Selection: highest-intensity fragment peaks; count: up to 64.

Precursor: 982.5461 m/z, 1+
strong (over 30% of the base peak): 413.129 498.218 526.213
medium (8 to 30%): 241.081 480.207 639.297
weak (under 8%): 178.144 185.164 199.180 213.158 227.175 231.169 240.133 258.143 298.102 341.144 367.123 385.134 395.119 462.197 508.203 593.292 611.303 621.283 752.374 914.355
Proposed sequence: [Gln->pyro-Glu]-QEGDIILVL
Confidence: near certain, 99%
Mods: cyclisation to pyroglutamate on the N-terminus; Chemical formula: C45H75N9O15; Calculated monoisotopic mass: 981.5383 Da; Matched intensity: 91%; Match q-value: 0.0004; Organism: Homo sapiens; Order not fixed by the main ion series: Q1-E2, V8-L9
Matched peaks:
- int. II-CO, 199.18
- y2-H2O, 213.16
- int. II, 227.18
- y2, 231.17
- b2, 241.08
- b3, 298.10
- a4, 385.13
- b4-H2O, 395.12
- b4, 413.13
- a5, 498.22
- b5-H2O, 508.20
- b5, 526.21
- a6, 611.30
- b6-H2O, 621.28
- b6, 639.30
- b7, 752.37

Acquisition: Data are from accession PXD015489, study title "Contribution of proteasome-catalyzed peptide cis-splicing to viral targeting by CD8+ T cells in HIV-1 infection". Sample species: Homo sapiens. The sample: strain: C8166; material: T cell line cells; treatment: HIV-1 IIIB infection; extract: HLA class I-bound peptides (W6/32 immunoprecipitation). Measurement was carried out with no protease digestion. Acquisition instrument: Orbitrap Fusion Lumos.